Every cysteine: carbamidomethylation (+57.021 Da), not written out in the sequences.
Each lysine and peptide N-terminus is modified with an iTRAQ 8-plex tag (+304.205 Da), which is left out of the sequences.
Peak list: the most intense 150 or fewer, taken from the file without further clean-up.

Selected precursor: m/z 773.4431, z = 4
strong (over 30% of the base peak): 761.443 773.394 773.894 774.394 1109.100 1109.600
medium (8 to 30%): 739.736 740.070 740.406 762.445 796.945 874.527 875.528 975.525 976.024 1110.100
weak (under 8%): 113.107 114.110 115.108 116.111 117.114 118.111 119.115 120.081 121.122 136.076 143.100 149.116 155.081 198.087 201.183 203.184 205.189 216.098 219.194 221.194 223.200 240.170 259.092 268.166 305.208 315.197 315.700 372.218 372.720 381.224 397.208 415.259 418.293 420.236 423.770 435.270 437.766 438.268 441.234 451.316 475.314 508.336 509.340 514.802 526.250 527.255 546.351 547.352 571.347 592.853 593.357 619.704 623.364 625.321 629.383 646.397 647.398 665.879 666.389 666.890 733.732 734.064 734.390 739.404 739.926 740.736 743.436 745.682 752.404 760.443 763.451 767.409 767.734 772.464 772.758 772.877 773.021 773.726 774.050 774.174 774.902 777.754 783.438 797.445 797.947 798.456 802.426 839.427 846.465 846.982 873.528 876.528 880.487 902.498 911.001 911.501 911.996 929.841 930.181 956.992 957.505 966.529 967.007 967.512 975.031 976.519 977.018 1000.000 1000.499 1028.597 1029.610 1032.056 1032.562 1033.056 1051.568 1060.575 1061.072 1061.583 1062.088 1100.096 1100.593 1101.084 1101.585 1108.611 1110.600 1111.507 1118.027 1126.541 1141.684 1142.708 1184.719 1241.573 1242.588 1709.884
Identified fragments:
y(1): 451.316
y(2): 508.336
y(3): 623.364
y(4): 752.404
y(5): 1184.719
y(5)++: 592.853
y(6)++: 666.389
y(7)++: 739.926
y(8)++: 796.945
y(9)++: 846.465
y(10)++: 911.001
y(11)++: 975.525
y(12)++: 1032.056
y(13)++: 1060.575
y(14)++: 1109.100
y(14)+++: 739.736
b(1): 418.293
b(2): 475.314
b(3): 546.351
b(4): 647.398
b(5): 761.443
b(6): 874.527
b(8): 1028.597
b(9): 1141.684
y(11)-H2O++: 966.529
y(11)-NH3++: 967.007
y(13)-H2O++: 1051.568
y(14)-H2O++: 1100.096
y(14)-NH3++: 1100.593
b(4)-H2O: 629.383
b(5)-H2O: 743.436
PG internal: 155.081
TN-H2O internal: 198.087
TN internal: 216.098
EE internal: 259.092
IPG internal: 268.166
PGIE internal: 397.208
PGIEE internal: 526.250
PGIEEV internal: 625.321
tag reporter: 113.107
tag reporter: 114.110
tag reporter: 115.108
tag reporter: 116.111
tag reporter: 117.114
tag reporter: 118.111
tag reporter: 119.115
tag reporter: 121.122
y(2) isotope: 509.340
PGIEE internal isotope: 527.255
b(3) isotope: 547.352
y(5)++ isotope: 593.357
y(6)++ isotope: 666.890
y(14)+++ isotope: 740.070
y(14)+++ 2nd isotope: 740.406
y(14)+++ 3rd isotope: 740.736
b(5) isotope: 762.445
b(5) 2nd isotope: 763.451
y(8)++ isotope: 797.445
y(8)++ 2nd isotope: 797.947
y(8)++ 3rd isotope: 798.456
b(6) isotope: 875.528
b(6) 2nd isotope: 876.528
y(10)++ isotope: 911.501
y(10)++ 2nd isotope: 911.996
y(11)-NH3++ isotope: 967.512
y(11)++ isotope: 976.024
y(11)++ 2nd isotope: 976.519
y(11)++ 3rd isotope: 977.018
y(12)++ isotope: 1032.562
y(12)++ 2nd isotope: 1033.056
y(13)++ isotope: 1061.072
y(13)++ 2nd isotope: 1061.583
y(13)++ 3rd isotope: 1062.088
y(14)++ isotope: 1109.600
y(14)++ 2nd isotope: 1110.100
y(14)++ 3rd isotope: 1110.600
Candidate sequences:
#1 LGATNIPGIEEVNFFKEDGK	90%
Chemical formula: C119[13C]21H224N33[15N]3O41; Calculated mass: 3089.7165 Da; Precursor error: +8.7 ppm; Bond coverage: 19 of 19; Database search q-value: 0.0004; Protein: Nascent polypeptide-associated complex subunit beta (PTTT1_LOCUS26078, A0A8J9X4J6); Position in protein: 45-64; Organism: Phaeodactylum tricornutum; Residues whose order the peaks leave open: none

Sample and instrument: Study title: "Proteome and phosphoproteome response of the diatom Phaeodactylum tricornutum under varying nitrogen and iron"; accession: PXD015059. The specimen is from Phaeodactylum tricornutum. Recorded for this sample: material: cells. Enzymatic digestion was performed using trypsin. Data acquired on LTQ Orbitrap Velos.